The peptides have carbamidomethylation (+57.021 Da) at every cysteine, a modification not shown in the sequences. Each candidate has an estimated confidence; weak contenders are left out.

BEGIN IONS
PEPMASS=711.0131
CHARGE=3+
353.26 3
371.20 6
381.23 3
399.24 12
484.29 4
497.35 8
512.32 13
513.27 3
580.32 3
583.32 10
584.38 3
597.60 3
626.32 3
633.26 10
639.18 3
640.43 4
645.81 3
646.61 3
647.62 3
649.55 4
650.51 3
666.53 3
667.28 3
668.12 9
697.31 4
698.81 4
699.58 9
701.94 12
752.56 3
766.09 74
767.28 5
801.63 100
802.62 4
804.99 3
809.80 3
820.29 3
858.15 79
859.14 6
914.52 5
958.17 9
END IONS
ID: ESSIIAPVPTEDVDT(+79.97)PPRK
Estimated confidence: 85%
Also possible: ESSIIAPVPT(+79.97)EDVDTPPRK - 15%
The doubt is over which residue is modified.
Modifications: phosphorylation on T15 | Elemental formula: C89H148N23O35P | Precursor error: -3.3 ppm | Explained intensity: 77% | Bonds covered: 6 of 18 | Protein: Histone-lysine N-methyltransferase EZH2 (Ezh2, Q61188)
Annotated peaks for the first candidate: b4-18 or b8(2+) at 399.24; y4 at 497.35; b5-18 at 512.32; b5-18 iso1 at 513.27; y5-98 at 580.32; b6-18 at 583.32; b6-18 iso1 at 584.38; y17-18(3+) at 633.26; y11(2+) or y18(3+) at 668.12; y14-98(2+) at 752.56; y13(2+) at 766.09; y14(2+) at 801.63; y15(2+) at 858.15; y16(2+) at 914.52; y17(2+) at 958.17

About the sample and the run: Species of origin: Mus musculus. Sample details: strain: JAWS II; extract: TiO2 phosphopeptide enrichment. Acquisition instrument: LTQ Orbitrap Elite. Fragments were measured at unit resolution, so match them within 0.5 m/z.